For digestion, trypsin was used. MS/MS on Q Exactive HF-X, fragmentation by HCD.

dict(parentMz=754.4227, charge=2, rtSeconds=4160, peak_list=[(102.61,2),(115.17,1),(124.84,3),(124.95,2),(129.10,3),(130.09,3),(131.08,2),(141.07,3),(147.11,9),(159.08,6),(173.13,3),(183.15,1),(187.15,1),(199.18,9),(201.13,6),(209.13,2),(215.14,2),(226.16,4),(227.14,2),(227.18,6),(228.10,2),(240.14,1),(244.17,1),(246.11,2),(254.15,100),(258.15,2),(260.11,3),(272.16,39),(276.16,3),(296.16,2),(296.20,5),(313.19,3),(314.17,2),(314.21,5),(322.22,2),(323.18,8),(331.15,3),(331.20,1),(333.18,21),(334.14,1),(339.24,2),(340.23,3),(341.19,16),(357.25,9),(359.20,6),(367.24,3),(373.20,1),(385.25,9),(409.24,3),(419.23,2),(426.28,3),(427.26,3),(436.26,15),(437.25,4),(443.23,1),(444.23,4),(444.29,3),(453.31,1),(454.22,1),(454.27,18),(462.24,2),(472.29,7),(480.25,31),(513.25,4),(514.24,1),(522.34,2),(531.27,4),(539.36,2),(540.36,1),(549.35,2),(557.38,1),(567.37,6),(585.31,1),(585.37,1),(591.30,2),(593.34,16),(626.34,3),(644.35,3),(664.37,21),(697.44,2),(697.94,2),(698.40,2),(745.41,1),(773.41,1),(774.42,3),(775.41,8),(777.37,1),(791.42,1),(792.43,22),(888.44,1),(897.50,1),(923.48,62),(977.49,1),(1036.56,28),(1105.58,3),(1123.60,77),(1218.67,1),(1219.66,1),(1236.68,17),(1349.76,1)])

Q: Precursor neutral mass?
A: 1506.831 Da, which is the difference m/z − 1.00728 multiplied by 2.

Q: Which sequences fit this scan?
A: {"GTLLSIMQALFGEK": "99%"}

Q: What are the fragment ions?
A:
  129.10 y(1)-18
  130.09 y(1)-17
  131.08 a(2)
  141.07 b(2)-18
  147.11 y(1)
  159.08 b(2)
  173.13 int(LS-28)
  187.15 int(TL-28)
  199.18 int(LL-28)
  201.13 int(LS)
  215.14 int(TL)
  227.18 int(LL)
  244.17 a(3)
  254.15 b(3)-18
  258.15 y(2)-18
  260.11 int(MQ)
  272.16 b(3)
  276.16 y(2)
  296.20 int(LLS-18)
  313.19 int(QAL)
  314.21 int(LLS)
  331.15 int(MQA)
  333.18 y(3)
  334.14 int(FGE)
  357.25 a(4)
  367.24 b(4)-18
  373.20 int(IMQ)
  385.25 b(4)
  444.23 int(IMQA)
  444.29 a(5)
  454.27 b(5)-18
  462.24 y(8)(2+)
  472.29 b(5)
  480.25 y(4)
  557.38 a(6)
  585.37 b(6)
  593.34 y(5)
  664.37 y(6)
  698.40 b(7)-18
  745.41 precursor-18(2+)
  774.42 y(7)-18
  775.41 y(7)-17
  792.43 y(7)
  897.50 b(9)-18
  923.48 y(8)
  1036.56 y(9)
  1105.58 y(10)-18
  1123.60 y(10)
  1218.67 y(11)-18
  1219.66 y(11)-17
  1236.68 y(11)
  1349.76 y(12)